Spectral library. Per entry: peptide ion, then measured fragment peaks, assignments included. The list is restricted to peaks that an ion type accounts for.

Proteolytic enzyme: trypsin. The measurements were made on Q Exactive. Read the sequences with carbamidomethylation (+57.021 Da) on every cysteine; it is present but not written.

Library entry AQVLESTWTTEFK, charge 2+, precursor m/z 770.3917
120.081, int 3 F immonium
129.102, int 5 y1-H2O
147.113, int 4 y1
159.092, int 3 W immonium
183.077, int 25 b2-NH3
185.166, int 5 int(VL-CO)
200.104, int 100 b2
213.160, int 4 int(VL)
228.135, int 2 int(QV)
231.098, int 2 int(TE)
243.135, int 3 int(LE)
294.181, int 12 y2
299.173, int 18 b3
405.213, int 3 y3-H2O
423.224, int 4 y3
524.271, int 9 y4
625.318, int 9 y5
999.469, int 9 y8
1241.602, int 9 y10
1340.662, int 3 y11
Probability correct: 99%

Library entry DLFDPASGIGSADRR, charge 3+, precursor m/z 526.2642
112.087, int 3 R-NH3 immonium
120.081, int 35 F immonium
141.103, int 14 int(PA-CO)
158.093, int 2 y1-NH3
169.097, int 7 int(PA)
175.120, int 18 y1
201.124, int 65 a2
213.087, int 2 int(DP)
229.118, int 8 b2
235.108, int 3 int(FD-CO)
256.129, int 3 int(PAS)
263.103, int 2 int(FD)
313.153, int 4 int(PASG)
313.210, int 4 y2-H2O
314.193, int 2 y2-NH3
331.220, int 12 y2
416.228, int 1 y8²⁺
426.236, int 1 int(PASGI)
451.234, int 1 y9-NH3²⁺
500.254, int 1 y4-NH3
601.307, int 4 y12²⁺
643.329, int 1 y6-H2O
644.318, int 7 y6-NH3
661.336, int 2 y6
901.456, int 4 y9-NH3
918.467, int 8 y9
972.494, int 3 y10-NH3
989.519, int 12 y10
1068.543, int 9 y11-H2O
1086.566, int 100 y11
1348.664, int 6 y13
Probability correct: 99%

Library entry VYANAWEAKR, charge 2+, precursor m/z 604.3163
102.055, int 3 E immonium
136.076, int 100 Y immonium
158.093, int 5 y1-NH3
175.119, int 29 y1
186.088, int 7 int(AN)
200.140, int 3 int(AK)
207.113, int 7 int(YA-CO)
235.108, int 2 int(YA)
235.145, int 50 a2
245.128, int 2 b2-H2O
257.125, int 4 int(ANA)
263.140, int 19 b2
349.152, int 3 int(YAN)
374.251, int 10 y3
503.294, int 8 y4
689.379, int 25 y5
760.408, int 20 y6
857.435, int 3 y7-NH3
874.459, int 18 y7
928.462, int 10 y8-NH3
945.494, int 70 y8
1091.537, int 2 y9-NH3
1108.546, int 3 y9
1109.558, int 4 y9 M+1
Probability correct: 99%